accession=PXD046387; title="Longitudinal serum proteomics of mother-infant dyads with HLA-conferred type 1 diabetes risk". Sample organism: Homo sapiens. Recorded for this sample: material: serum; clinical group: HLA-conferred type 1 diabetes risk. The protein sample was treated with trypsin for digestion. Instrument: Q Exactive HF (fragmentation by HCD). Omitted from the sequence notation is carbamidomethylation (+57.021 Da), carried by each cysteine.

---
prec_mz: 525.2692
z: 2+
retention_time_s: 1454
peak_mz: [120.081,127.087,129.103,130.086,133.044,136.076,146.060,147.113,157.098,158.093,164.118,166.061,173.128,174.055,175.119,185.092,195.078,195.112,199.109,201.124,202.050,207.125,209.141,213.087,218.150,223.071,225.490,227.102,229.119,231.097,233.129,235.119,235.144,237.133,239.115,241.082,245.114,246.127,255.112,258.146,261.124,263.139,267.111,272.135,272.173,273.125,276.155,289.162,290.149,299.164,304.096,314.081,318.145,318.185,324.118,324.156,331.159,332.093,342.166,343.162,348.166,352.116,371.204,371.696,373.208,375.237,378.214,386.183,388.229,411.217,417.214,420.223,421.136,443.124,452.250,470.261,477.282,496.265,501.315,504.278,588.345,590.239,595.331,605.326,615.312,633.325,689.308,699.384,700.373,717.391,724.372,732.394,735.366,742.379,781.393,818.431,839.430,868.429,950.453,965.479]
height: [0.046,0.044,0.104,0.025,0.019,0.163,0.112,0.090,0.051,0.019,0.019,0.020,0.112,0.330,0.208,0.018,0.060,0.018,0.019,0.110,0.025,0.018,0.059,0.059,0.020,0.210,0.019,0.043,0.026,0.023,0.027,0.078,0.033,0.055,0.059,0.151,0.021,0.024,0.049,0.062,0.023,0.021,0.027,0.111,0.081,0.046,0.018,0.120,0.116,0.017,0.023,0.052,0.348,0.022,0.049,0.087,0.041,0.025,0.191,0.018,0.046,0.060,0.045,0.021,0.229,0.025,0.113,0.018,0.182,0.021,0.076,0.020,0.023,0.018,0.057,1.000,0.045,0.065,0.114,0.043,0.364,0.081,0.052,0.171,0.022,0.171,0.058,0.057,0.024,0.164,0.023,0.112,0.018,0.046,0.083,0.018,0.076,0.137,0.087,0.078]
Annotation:
* 147.11 = y1
* 276.16 = y2
* 373.21 = y3
* 470.26 = y4
* 633.33 = y5
* 732.39 = y6
* 950.45 = y7
* 318.15 = b2
* 417.21 = b3
* 129.10 = y1-18
* 130.09 = y1-17
* 258.15 = y2-18
* 452.25 = y4-18
* 615.31 = y5-18
* 290.15 = a2
* 324.16 = PPE internal
* 136.08 = Y immonium
What it could be:
* VW(+31.99)VYPPEK [fairly high]
Modifications: dioxidation on W2
Error: +0.9 ppm
Intensity explained: 34%
Backbone bonds with an ion: 7 of 7
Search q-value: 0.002
Source protein: Hemopexin (HPX, P02790)
Species: Homo sapiens
Observed mass: 1048.524 Da
Stretches of unproven order: none